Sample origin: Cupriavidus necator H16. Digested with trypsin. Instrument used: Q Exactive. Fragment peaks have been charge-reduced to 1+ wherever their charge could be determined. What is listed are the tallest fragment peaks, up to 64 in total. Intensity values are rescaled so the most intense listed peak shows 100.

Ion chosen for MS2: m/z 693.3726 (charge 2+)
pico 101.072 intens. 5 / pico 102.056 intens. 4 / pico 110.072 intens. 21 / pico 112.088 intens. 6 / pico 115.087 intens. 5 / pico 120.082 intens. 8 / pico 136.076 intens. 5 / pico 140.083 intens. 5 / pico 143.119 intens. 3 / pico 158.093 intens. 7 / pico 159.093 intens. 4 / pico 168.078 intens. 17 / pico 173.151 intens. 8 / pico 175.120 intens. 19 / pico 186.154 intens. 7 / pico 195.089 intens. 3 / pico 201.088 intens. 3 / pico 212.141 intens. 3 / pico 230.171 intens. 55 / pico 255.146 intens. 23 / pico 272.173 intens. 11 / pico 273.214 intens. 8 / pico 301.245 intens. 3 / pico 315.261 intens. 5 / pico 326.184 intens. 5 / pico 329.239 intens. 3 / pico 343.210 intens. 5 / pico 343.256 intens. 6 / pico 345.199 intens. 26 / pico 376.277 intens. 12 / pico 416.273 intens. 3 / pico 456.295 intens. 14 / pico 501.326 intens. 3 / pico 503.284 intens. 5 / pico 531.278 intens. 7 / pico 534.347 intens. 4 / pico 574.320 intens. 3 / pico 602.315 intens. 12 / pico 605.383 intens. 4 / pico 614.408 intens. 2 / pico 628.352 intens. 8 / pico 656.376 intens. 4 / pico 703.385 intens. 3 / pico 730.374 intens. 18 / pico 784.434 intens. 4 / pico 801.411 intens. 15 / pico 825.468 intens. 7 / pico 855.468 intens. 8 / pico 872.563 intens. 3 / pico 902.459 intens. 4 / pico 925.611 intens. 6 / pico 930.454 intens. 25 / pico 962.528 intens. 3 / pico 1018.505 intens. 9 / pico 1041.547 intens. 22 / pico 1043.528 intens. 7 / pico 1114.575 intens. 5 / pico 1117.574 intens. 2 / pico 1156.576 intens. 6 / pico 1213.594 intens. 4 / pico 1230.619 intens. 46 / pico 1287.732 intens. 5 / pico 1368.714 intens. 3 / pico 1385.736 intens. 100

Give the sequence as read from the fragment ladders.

Neutral precursor mass: 1384.731 Da, from m/z 693.3726 at charge 2+.

y ladder, starting at 19.018 for water plus a proton, read from the C-terminus:
y1 175.120: +156.102 = R
y2 272.173: +97.053 = P
y3 343.210: +71.037 = A
y4 456.295: +113.085 = L/I
y6 656.376: +200.081 = maybe A + E; order not shown
y7 784.434: +128.058 = Q
y8 855.468: +71.034 = A
y9 1041.547: +186.079 = W
The gap from the last y ion to the whole peptide (MH+) is 344.19, which corresponds to D with the terminal +229.16

The b series goes from the N-terminus, and its starting value is a proton (1.007):
b1 345.199: +344.192 = D with the terminal +229.16
b2 531.278: +186.079 = W
b3 602.315: +71.037 = A
b4 730.374: +128.059 = Q
b5 801.411: +71.037 = A
b6 930.454: +129.043 = E
b7 1043.528: +113.074 = L/I
b8 1114.575: +71.047 = A
From the end of the b ladder to the whole peptide (MH+, less water): 253.15 = maybe P + R; order not shown

So the match is (tmt)-DWAQAELAPR, and its mass works out to 1384.730 Da. The mass differences alone cannot distinguish L from I.

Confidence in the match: 99%
Interpreted peaks: imm Q at 101.072 | imm E at 102.056 | imm R-17 at 112.088 | y(1)-17 at 158.093 | imm W at 159.093 | y(1) at 175.120 | whole tag at 230.171 | y(2)-17 at 255.146 | y(2) at 272.173 | y(3)-17 at 326.184 | y(3) at 343.210 | b(1) at 345.199 | y(4) at 456.295 | a(2) at 503.284 | b(2) at 531.278 | a(3) at 574.320 | b(3) at 602.315 | y(6) at 656.376 | b(4) at 730.374 | y(7) at 784.434 | b(5) at 801.411 | y(8) at 855.468 | a(6) at 902.459 | b(6) at 930.454 | y(9) at 1041.547 | b(7) at 1043.528 | b(8) at 1114.575 | parent at 1385.736